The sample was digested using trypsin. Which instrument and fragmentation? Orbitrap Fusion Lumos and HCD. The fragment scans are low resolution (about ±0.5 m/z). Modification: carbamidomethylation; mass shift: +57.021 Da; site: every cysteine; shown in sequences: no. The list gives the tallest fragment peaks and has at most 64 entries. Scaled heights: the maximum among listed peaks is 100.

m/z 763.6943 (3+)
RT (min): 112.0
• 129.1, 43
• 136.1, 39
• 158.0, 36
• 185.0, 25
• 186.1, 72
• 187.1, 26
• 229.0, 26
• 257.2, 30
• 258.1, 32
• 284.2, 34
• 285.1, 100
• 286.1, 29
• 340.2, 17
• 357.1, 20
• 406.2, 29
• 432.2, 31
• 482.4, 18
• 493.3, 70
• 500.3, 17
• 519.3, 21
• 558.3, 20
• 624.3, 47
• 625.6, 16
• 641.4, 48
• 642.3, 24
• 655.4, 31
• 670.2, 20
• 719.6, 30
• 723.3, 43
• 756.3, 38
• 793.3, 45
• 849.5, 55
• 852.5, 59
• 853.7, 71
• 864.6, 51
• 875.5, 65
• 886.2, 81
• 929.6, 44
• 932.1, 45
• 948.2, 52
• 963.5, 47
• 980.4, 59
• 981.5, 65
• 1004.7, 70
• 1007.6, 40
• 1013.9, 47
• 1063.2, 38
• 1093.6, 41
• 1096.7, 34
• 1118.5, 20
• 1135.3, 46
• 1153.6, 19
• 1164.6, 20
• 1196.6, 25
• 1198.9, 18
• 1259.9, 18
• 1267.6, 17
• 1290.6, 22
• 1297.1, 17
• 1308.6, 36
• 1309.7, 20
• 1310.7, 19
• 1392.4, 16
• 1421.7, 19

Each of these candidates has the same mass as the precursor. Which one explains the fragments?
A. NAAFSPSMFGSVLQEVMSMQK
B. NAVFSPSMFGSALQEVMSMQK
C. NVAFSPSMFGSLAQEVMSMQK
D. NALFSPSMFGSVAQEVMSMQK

B
b and y ions with a match: 11 for A, 17 for B, 15 for C and 8 for D.

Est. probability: 99%
Identified fragments: 129.1 is y1-H2O, 158.0 is a2, 186.1 is b2, 257.2 is a3 or y2-H2O, 285.1 is b3, 406.2 is y3, 432.2 is b4, 493.3 is y4, 519.3 is b5, 624.3 is y5, 655.4 is b13²⁺, 719.6 is b14²⁺, 723.3 is y6, 852.5 is y7, 886.2 is y16²⁺, 929.6 is y17²⁺, 963.5 is b9-H2O or y8-NH3, 980.4 is y8, 981.5 is b9, 1063.2 is b20-H2O²⁺, 1093.6 is y9, 1164.6 is y10, 1196.6 is b12, 1290.6 is y12-H2O, 1308.6 is y12